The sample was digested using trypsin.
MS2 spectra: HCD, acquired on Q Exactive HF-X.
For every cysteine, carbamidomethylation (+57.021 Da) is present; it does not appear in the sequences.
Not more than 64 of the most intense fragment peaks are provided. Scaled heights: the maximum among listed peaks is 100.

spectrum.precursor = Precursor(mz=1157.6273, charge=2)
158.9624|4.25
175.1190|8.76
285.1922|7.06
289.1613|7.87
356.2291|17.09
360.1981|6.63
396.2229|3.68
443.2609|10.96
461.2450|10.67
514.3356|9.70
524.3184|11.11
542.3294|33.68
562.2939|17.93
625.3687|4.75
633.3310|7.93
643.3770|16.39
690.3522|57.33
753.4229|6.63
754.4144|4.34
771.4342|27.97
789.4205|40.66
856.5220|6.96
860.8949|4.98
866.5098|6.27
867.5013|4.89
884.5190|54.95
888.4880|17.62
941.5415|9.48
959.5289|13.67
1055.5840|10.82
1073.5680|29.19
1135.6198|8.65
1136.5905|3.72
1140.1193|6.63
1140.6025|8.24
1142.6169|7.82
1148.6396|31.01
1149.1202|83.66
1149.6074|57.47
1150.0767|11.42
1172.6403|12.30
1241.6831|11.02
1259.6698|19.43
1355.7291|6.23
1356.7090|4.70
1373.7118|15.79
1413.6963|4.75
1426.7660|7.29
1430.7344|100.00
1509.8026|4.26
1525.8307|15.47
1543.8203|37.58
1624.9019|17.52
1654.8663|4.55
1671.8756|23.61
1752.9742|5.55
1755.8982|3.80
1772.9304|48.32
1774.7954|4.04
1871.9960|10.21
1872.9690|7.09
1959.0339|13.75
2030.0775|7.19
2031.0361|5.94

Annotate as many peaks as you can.
175.1190,y1 +R
289.1613,y2 +N
360.1981,y3 +A
461.2450,y4 +T
562.2939,y5 +T
633.3310,y6 +A
690.3522,y7 +G
789.4205,y8 +V
888.4880,y9 +V
959.5289,y10 +A
1073.5680,y11 +N
1172.6403,y12 +V
1259.6698,y13 +S
1373.7118,y14 +N
1430.7344,y15 +G
1543.8203,y16 +I
1671.8756,y17 +Q
1772.9304,y18 +T
1871.9960,y19 +V
1959.0339,y20 +S
2030.0775,y21 +A
285.1922,b3 +KGV
356.2291,b4 +A
443.2609,b5 +S
542.3294,b6 +V
643.3770,b7 +T
771.4342,b8 +Q
884.5190,b9 +I
941.5415,b10 +G
1055.5840,b11 +N
1142.6169,b12 +S
1241.6831,b13 +V
1355.7291,b14 +N
1426.7660,b15 +A
1525.8307,b16 +V
1624.9019,b17 +V
1752.9742,b19 +GA
1413.6963,y15-NH3
1755.8982,y18-NH3
524.3184,b6-H2O
625.3687,b7-H2O
753.4229,b8-H2O
754.4144,b8-NH3
866.5098,b9-H2O
867.5013,b9-NH3
514.3356,a6
856.5220,a9
1149.1202,p-NH3++

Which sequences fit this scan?
* KGVASVTQIGNSVNAVVGATTANR - 99%

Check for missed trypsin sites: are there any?
Total missed: 1 (after K1).

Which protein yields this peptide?
PsbP C-terminal domain-containing protein (Esi_0368_0002, D8LLI1), residues 252 to 275.

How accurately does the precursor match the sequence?
Error 0.0 ppm vs. calculated m/z 1157.6273.

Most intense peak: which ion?
Peak at m/z 1430.7344, assigned y15: the last 15 residues (GNSVNAVVGATTANR), charge 1+.